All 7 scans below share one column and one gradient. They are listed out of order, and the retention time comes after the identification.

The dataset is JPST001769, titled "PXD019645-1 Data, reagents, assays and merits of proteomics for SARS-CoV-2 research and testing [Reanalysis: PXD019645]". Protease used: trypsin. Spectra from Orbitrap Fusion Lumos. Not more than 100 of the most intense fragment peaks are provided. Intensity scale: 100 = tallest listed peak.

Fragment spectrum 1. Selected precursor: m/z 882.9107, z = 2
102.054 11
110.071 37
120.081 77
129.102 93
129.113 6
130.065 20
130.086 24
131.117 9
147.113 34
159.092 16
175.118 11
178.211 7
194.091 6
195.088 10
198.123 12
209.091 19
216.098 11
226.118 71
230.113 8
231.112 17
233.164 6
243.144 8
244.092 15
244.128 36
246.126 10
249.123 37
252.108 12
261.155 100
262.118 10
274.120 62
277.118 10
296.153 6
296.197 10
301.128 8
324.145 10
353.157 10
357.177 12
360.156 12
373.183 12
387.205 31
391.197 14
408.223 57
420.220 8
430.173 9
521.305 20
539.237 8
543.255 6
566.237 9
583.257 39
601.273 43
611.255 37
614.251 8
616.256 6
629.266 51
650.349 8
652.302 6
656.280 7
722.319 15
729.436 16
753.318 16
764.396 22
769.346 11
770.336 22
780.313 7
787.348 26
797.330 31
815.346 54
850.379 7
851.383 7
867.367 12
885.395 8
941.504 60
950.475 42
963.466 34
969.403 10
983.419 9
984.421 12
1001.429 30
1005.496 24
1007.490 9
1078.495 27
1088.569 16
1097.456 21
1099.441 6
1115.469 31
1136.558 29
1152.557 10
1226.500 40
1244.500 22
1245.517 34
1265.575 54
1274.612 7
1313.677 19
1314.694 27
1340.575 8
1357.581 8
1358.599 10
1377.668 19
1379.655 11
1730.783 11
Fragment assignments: 147.113 -> y1+ +K, 261.155 -> y2+ +N, 408.223 -> y3+ +F, 521.305 -> y4+ +L, 650.349 -> y5+ +E, 764.396 -> y6+ +N, 950.475 -> y7+ +W, 1136.558 -> y8+ +W, 277.118 -> b2+ +EF, 629.266 -> b5+ +TNH, 815.346 -> b6+ +W, 1001.429 -> b7+ +W, 1115.469 -> b8+ +N, 1244.500 -> b9+ +E, 1357.581 -> b10+ +L, 129.102 -> y1-H2O+, 130.086 -> y1-NH3+, 243.144 -> y2-H2O+, 244.128 -> y2-NH3+, 391.197 -> y3-NH3+, 360.156 -> b3-H2O+, 611.255 -> b5-H2O+, 797.330 -> b6-H2O+, 983.419 -> b7-H2O+, 1097.456 -> b8-H2O+, 1226.500 -> b9-H2O+, 614.251 -> b9-NH3++, 1340.575 -> b10-NH3+, 102.054 -> a1+, 249.123 -> a2+, 601.273 -> a5+, 787.348 -> a6+, 216.098 -> int. TN, 244.092 -> int. NE, 252.108 -> int. NH, 262.118 -> int. FN, 301.128 -> int. WN, 324.145 -> int. HW, 353.157 -> int. TNH, 357.177 -> int. NEL, 430.173 -> int. WNE, 539.237 -> int. TNHW, 543.255 -> int. WNEL, 110.071 -> imm H, 120.081 -> imm F, 159.092 -> imm W
Call: EFTNHWWNELFNK
Posterior probability: 99%
RT: 13.4 min

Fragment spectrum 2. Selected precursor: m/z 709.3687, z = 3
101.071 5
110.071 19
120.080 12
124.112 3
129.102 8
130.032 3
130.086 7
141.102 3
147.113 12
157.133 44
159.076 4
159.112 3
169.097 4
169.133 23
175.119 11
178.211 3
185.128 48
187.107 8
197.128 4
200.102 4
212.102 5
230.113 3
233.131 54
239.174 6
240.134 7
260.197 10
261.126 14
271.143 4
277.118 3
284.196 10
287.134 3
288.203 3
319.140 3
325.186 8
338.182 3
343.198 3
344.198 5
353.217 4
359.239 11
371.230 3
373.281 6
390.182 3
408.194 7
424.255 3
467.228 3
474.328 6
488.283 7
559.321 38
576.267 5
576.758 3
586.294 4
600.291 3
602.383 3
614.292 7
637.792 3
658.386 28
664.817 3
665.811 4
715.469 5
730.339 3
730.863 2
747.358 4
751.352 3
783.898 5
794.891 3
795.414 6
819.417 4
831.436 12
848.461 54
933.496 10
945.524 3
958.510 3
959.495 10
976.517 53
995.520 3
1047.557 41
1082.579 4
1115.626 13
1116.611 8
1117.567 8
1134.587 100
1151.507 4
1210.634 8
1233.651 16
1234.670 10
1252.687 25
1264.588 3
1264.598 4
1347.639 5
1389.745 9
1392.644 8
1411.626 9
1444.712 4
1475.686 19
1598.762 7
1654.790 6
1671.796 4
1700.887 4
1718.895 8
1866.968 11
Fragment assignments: 147.113 -> y1+ +K, 260.197 -> y2+ +I, 373.281 -> y3+ +L, 474.328 -> y4+ +T, 602.383 -> y5+ +Q, 715.469 -> y6+ +I, 945.524 -> y8+ +DD, 1115.626 -> y10+ +GL, 1252.687 -> y11+ +H, 1389.745 -> y12+ +H, 1718.895 -> y15+ +ESL, 933.496 -> y16++ +F, 261.126 -> b2+ +M(ox)L, 408.194 -> b3+ +F, 1411.626 -> b12+, 129.102 -> y1-H2O+, 130.086 -> y1-NH3+, 1234.670 -> y11-H2O+, 1700.887 -> y15-H2O+, 197.128 -> b2-CH4SO+, 344.198 -> b3-CH4SO+, 390.182 -> b3-H2O+, 233.131 -> a2+, 325.186 -> int. IQT-H2O, 338.182 -> int. SLH, 343.198 -> int. IQT, 101.071 -> imm Q, 110.071 -> imm H, 120.080 -> imm F
Call: M(ox)LFESLHHGLDDIQTLIK
Posterior probability: 99%
RT: 13.3 min

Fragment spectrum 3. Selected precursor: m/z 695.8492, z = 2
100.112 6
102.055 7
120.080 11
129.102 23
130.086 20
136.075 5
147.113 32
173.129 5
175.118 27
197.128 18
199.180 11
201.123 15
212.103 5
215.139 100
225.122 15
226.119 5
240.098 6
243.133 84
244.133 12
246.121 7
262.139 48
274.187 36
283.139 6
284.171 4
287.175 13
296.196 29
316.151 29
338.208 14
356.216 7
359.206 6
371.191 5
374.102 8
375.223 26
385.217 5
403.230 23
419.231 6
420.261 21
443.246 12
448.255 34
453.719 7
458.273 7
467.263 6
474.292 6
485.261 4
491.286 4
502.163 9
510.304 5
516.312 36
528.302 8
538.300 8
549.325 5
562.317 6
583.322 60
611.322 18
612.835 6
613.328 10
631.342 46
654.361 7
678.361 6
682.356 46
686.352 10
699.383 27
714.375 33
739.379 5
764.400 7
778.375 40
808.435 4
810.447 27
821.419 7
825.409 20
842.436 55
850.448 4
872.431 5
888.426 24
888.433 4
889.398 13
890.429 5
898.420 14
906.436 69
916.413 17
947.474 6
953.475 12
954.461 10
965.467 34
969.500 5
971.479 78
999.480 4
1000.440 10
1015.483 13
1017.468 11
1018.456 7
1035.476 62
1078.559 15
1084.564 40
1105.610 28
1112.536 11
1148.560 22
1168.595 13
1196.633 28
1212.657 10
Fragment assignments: 175.118 -> y1+ +R, 274.187 -> y2+ +V, 403.230 -> y3+ +E, 516.312 -> y4+ +L, 631.342 -> y5+ +D, 778.375 -> y6+ +M(ox), 906.436 -> y7+ +Q, 453.719 -> y7++, 1035.476 -> y8+ +E, 1148.560 -> y9+ +L, 243.133 -> b2+ +EL, 356.216 -> b3+ +L, 485.261 -> b4+ +E, 385.217 -> y3-H2O+, 714.375 -> y6-CH4SO+, 842.436 -> y7-CH4SO+, 888.426 -> y7-H2O+, 889.398 -> y7-NH3+, 971.479 -> y8-CH4SO+, 1017.468 -> y8-H2O+, 1018.456 -> y8-NH3+, 1084.564 -> y9-CH4SO+, 225.122 -> b2-H2O+, 338.208 -> b3-H2O+, 102.055 -> a1+, 215.139 -> a2+, 371.191 -> int. LEQ
Call: ELLEQM(ox)DLEVR
Posterior probability: 99%
RT: 10.1 min

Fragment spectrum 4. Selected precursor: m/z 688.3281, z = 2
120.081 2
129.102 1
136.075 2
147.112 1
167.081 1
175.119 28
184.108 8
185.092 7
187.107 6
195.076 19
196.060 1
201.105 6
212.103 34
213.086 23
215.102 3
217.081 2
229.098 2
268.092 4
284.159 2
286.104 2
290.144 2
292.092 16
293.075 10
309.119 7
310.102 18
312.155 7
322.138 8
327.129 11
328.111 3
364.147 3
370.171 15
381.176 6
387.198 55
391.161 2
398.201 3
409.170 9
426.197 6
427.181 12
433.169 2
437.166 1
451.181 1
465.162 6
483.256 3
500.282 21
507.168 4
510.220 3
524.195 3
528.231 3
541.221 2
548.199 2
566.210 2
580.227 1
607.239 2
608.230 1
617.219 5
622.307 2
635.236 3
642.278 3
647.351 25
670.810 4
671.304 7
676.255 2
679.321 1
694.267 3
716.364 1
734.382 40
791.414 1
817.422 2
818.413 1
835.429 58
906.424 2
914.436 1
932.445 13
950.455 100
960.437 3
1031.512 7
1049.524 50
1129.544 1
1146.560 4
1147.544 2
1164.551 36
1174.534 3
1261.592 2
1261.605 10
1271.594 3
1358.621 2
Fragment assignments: 175.119 -> y1+ +R, 290.144 -> y2+ +D, 387.198 -> y3+ +P, 500.282 -> y4+ +L, 647.351 -> y5+ +F, 734.382 -> y6+ +S, 835.429 -> y7+ +T, 950.455 -> y8+ +D, 1049.524 -> y9+ +V, 1164.551 -> y10+ +D, 1261.605 -> y11+ +P, 212.103 -> b2+ +NP, 327.129 -> b3+ +D, 426.197 -> b4+ +V, 541.221 -> b5+ +D, 642.278 -> b6+ +T, 370.171 -> y3-NH3+, 483.256 -> y4-NH3+, 716.364 -> y6-H2O+, 817.422 -> y7-H2O+, 932.445 -> y8-H2O+, 1031.512 -> y9-H2O+, 195.076 -> b2-NH3+, 309.119 -> b3-H2O+, 310.102 -> b3-NH3+, 409.170 -> b4-NH3+, 524.195 -> b5-NH3+, 184.108 -> a2+, 398.201 -> a4+, 679.321 -> parent-H2O++, 185.092 -> int. PD-CO, 187.107 -> int. DV-CO, 213.086 -> int. PD, 215.102 -> int. DV, 217.081 -> int. DT, 312.155 -> int. PDV, 427.181 -> int. PDVD, 451.181 -> int. DTSF, 528.231 -> int. PDVDT, 120.081 -> imm F
Call: NPDVDTSFLPDR
Posterior probability: 99%
RT: 10.5 min

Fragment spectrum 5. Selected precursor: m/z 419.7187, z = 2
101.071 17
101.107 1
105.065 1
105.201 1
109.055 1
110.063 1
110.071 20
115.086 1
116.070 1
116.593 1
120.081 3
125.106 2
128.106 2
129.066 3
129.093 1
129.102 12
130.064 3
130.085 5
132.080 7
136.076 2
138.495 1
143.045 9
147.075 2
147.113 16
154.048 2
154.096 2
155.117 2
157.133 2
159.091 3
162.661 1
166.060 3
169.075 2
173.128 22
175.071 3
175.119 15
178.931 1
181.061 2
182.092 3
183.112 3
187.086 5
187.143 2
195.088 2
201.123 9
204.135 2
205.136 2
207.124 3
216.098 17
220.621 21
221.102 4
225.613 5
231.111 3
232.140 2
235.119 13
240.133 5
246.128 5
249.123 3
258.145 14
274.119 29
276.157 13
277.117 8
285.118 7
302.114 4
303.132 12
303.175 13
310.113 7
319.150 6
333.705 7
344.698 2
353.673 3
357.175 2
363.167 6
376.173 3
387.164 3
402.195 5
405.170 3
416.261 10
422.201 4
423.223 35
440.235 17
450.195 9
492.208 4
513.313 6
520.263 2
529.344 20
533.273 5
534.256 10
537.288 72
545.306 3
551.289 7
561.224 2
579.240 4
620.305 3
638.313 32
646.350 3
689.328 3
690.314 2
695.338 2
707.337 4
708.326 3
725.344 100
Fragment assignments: 147.113 -> y1+ +K, 276.157 -> y2+ +E, 423.223 -> y3+ +F, 638.313 -> y5+ +SQ, 725.344 -> y6+ +S, 201.123 -> b2+ +IS, 129.102 -> y1-H2O+, 130.085 -> y1-NH3+, 258.145 -> y2-H2O+, 533.273 -> y4-H2O+, 534.256 -> y4-NH3+, 620.305 -> y5-H2O+, 707.337 -> y6-H2O+, 183.112 -> b2-H2O+, 173.128 -> a2+, 285.118 -> int. SSQ-H2O, 303.132 -> int. SSQ, 363.167 -> int. SQF, 450.195 -> int. SSQF, 492.208 -> int. SQFE, 101.071 -> imm Q, 101.107 -> imm K, 120.081 -> imm F
Call: ISSQFEK
Posterior probability: 99%
RT: 4.4 min

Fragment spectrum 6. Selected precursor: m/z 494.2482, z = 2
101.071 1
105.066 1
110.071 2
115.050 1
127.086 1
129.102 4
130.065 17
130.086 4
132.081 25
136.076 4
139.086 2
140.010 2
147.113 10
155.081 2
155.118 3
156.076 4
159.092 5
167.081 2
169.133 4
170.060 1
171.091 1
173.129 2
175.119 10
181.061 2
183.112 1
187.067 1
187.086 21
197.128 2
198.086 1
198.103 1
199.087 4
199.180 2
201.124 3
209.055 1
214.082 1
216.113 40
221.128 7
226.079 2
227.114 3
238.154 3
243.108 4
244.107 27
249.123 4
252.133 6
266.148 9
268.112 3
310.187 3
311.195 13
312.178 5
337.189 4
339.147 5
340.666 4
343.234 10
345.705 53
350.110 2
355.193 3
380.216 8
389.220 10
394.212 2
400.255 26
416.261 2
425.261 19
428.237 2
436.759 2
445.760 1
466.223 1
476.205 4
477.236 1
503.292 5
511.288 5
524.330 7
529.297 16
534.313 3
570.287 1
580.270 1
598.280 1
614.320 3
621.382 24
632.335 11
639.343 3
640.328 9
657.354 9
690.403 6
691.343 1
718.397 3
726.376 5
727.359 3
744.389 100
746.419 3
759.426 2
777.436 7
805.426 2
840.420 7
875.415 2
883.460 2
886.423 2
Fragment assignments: 147.113 -> y1+ +K, 343.234 -> y3+ +PV, 400.255 -> y4+ +G, 529.297 -> y5+ +E, 657.354 -> y6+ +Q, 744.389 -> y7+ +S, 244.107 -> b2+ +GW, 129.102 -> y1-H2O+, 130.086 -> y1-NH3+, 511.288 -> y5-H2O+, 639.343 -> y6-H2O+, 640.328 -> y6-NH3+, 726.376 -> y7-H2O+, 727.359 -> y7-NH3+, 216.113 -> a2+, 101.071 -> imm Q, 159.092 -> imm W
Call: GWSQEGPVK
Posterior probability: 99%
RT: 5.6 min

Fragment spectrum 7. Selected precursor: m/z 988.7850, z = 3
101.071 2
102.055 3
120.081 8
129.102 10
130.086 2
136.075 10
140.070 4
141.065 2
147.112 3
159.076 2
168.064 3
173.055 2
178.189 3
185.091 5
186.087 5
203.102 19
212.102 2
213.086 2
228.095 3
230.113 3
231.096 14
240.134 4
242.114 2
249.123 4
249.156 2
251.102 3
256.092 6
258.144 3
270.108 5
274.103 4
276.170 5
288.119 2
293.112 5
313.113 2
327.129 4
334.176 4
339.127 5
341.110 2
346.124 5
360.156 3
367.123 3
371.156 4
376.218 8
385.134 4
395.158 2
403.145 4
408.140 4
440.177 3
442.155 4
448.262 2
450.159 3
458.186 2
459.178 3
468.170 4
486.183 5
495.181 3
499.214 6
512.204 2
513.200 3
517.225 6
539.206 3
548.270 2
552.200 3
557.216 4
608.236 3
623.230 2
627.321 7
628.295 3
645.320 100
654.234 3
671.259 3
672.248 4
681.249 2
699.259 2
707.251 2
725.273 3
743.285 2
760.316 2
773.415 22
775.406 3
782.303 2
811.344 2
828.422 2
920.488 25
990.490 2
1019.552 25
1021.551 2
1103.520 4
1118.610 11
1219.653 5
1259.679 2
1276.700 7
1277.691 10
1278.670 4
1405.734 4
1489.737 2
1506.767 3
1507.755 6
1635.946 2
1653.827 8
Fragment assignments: 147.112 -> y1+ +K, 376.218 -> y3+ +TQ, 548.270 -> y5+ +GD, 645.320 -> y6+ +P, 773.415 -> y7+ +K, 920.488 -> y8+ +F, 1019.552 -> y9+ +V, 1118.610 -> y10+ +V, 1219.653 -> y11+ +T, 1276.700 -> y12+ +G, 1405.734 -> y13+ +E, 1506.767 -> y14+ +T, 1653.827 -> y15+ +F, 231.096 -> b2+ +TE, 346.124 -> b3+ +D, 403.145 -> b4+ +G, 760.316 -> b8+, 129.102 -> y1-H2O+, 130.086 -> y1-NH3+, 258.144 -> y2-NH3+, 627.321 -> y6-H2O+, 628.295 -> y6-NH3+, 1259.679 -> y12-NH3+, 1489.737 -> y14-NH3+, 213.086 -> b2-H2O+, 385.134 -> b4-H2O+, 486.183 -> b5-H2O+, 557.216 -> b6-H2O+, 671.259 -> b7-H2O+, 672.248 -> b7-NH3+, 743.285 -> b8-NH3+, 203.102 -> a2+, 141.065 -> int. GT-H2O, 159.076 -> int. GT, 173.055 -> int. DG, 186.087 -> int. AN, 212.102 -> int. TQ-H2O, 230.113 -> int. TQ, 249.123 -> int. FT, 256.092 -> int. DGT-H2O, 270.108 -> int. PGD, 274.103 -> int. DGT, 276.170 -> int. FK, 288.119 -> int. TEG, 293.112 -> int. YE, 371.156 -> int. PGDT, 408.140 -> int. DYE, 499.214 -> int. PGDTQ, 101.071 -> imm Q, 102.055 -> imm E, 120.081 -> imm F, 136.075 -> imm Y
Call: TEDGTANAGSDYEFTEGTVVFKPGDTQK
Posterior probability: 99%
RT: 10.7 min